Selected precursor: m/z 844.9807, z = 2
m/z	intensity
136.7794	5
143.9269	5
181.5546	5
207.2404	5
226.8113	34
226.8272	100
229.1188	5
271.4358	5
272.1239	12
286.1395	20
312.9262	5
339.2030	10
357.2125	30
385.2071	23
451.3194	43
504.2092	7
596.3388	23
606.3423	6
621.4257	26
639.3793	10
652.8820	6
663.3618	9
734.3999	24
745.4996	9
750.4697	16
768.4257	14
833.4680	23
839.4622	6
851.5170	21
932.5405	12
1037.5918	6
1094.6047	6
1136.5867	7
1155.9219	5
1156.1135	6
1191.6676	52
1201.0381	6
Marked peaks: 1191.6676 -> y8; 451.3194 -> y1; 357.2125 -> a4; 621.4257 -> y3; 596.3388 -> y8++; 385.2071 -> b4; 851.5170 -> y5; 286.1395 -> b3; 750.4697 -> y4; 272.1239 -> internal-DGV; 652.8820 -> y9++; 1037.5918 -> y6; 1094.6047 -> y7; 229.1188 -> b2
Best candidate: LDGVIPGWTEGLK[TMTpro]
Estimated probability: 99%
Formula: C72[13C]7H126N16[15N]2O22 | Calculated monoisotopic mass: 1687.9470 Da | Mass error: -0.1 ppm | Intensity explained: 48% | Bond coverage: 10 of 12 | Observed mass: 1687.947 Da | Order not fixed by the main ion series: L1-D2, G11-L12

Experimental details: Digest: trypsin. Note that the instrument was Orbitrap Fusion Lumos.